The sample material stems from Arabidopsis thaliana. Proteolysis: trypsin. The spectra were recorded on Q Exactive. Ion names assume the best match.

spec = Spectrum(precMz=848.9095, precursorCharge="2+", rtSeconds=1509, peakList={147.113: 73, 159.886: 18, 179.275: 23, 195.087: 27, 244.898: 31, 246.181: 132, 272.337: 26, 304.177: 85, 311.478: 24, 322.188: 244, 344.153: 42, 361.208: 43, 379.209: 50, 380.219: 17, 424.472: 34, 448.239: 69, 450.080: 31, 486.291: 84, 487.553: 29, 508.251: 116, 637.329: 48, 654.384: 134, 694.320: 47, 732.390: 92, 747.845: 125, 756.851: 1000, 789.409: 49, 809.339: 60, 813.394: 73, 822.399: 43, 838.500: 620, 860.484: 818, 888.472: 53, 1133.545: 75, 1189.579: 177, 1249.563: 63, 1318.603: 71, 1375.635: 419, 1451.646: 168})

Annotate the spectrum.
147.113	y1 +K
246.181	y2 +V
361.208	y3 +D
448.239	y4 +S
789.409	y7 +NNL
888.472	y8 +V
1189.579	y11 +GED
1318.603	y12 +E
1375.635	y13 +G
756.851	y14^2+ +H
813.394	y15^2+ +L
322.188	b3 +ALH
379.209	b4 +G
508.251	b5 +E
694.320	b7 +GE
809.339	b8 +D
1249.563	b12
1451.646	b14 +SD
747.845	y14-H2O^2+
304.177	b3-H2O
195.087	internal HG

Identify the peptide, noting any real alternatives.
ALHGEGEDVNNLSDVK
Reliability: almost certain, 99%
Lower-ranked matches: none